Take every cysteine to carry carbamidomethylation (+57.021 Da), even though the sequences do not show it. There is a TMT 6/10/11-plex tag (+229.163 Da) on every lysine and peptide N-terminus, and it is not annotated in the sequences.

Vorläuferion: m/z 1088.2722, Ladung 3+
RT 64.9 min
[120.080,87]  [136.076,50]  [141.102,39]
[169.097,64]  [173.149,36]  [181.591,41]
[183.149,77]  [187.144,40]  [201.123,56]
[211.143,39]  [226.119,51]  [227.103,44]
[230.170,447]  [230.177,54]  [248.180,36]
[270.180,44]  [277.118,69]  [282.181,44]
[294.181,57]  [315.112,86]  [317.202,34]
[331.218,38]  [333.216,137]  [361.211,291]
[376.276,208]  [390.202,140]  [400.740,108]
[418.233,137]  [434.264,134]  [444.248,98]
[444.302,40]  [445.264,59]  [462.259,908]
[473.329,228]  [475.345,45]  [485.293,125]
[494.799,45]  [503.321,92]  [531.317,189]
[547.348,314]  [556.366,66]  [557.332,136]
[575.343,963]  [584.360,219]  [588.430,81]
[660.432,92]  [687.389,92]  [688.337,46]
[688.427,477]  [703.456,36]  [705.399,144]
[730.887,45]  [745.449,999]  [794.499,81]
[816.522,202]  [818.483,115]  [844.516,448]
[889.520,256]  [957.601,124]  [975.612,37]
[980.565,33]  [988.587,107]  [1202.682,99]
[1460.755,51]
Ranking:
1. TISSSLAVVDLIDAIQPGCINYDLVK (90%)
Modified residues: only the fixed ones
Formula: C140[13C]8H246N32[15N]2O45S
Monoisotopic mass: 3261.7936 Da
Mass error: +0.4 ppm
Explained intensity: 18%
From protein: Plastin-3 (Pls3, Q63598)
Order not shown by the fragments: V9-D10, L11-I20, N21-Y22
Ions assigned: {"376.276": "y1", "475.345": "y2", "588.430": "y3", "703.456": "y4", "980.565": "y6", "331.218": "b1", "444.302": "b2", "705.399": "b5", "818.483": "b6", "889.520": "b7", "988.587": "b8", "1202.682": "b10", "687.389": "b5-H2O", "136.076": "imm. Y", "230.170": "intact tag"}

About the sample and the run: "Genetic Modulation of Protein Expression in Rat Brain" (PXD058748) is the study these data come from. The sample analysed here came from Rattus norvegicus. Experimental condition: material: whole brain. Proteolytic enzyme: trypsin. Spectra were acquired by HCD fragmentation; the instrument was Orbitrap Fusion.